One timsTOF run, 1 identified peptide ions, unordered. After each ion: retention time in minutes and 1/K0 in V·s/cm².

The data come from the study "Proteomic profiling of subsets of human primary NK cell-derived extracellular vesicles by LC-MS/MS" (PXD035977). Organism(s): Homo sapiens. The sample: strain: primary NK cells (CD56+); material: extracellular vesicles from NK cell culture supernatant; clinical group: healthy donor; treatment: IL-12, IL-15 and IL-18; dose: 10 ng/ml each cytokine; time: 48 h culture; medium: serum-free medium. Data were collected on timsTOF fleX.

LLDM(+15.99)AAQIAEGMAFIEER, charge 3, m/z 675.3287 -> 1/K0 0.971, RT 51.2 min